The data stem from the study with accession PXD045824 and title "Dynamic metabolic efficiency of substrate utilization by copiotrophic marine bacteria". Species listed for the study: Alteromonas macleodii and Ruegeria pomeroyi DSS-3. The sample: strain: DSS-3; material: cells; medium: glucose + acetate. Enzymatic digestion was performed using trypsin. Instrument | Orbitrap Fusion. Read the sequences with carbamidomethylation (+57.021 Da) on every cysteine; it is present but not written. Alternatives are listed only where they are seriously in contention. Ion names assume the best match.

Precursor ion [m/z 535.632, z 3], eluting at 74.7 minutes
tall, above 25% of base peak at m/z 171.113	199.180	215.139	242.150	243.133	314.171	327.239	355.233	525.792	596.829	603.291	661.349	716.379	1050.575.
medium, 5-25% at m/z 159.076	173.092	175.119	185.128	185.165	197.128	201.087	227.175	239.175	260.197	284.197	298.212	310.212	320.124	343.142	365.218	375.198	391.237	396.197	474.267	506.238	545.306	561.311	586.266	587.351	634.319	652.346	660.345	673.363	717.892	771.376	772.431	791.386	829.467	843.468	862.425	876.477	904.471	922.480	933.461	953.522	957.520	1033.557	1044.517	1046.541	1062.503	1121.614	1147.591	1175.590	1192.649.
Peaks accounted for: {"260.197": "y(2)", "391.237": "y(3)", "953.522": "y(8)", "1050.575": "y(9)", "525.792": "y(9)++", "1121.614": "y(10)", "561.311": "y(10)++", "1192.649": "y(11)", "596.829": "y(11)++", "661.349": "y(12)++", "717.892": "y(13)++", "171.113": "b(2)", "284.197": "b(3)", "1033.557": "y(9)-NH3", "652.346": "y(12)-H2O++", "314.171": "LEA internal", "660.345": "PSGRYV internal"}
Rank 1: AVLEAAPSGRYVMIK
Confidence: confident, 99%
Molecular formula: C72H121N19O20S | Explained intensity: 37% | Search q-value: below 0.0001 | Source protein: D-xylose-binding periplasmic protein (xylF, Q5LV41) | Position in protein: 137-151 | Species: Ruegeria pomeroyi | Residues whose order the peaks leave open: A1-V2, S8-V12, I14-K15
Probable second peptide in the scan: LGALLPMNNK (2+, m/z 535.81): b(3) 242.150, b(4) 355.233, y(3) 375.198, y(4) 506.238, y(5) 603.291, y(6) 716.379, y(9) 957.520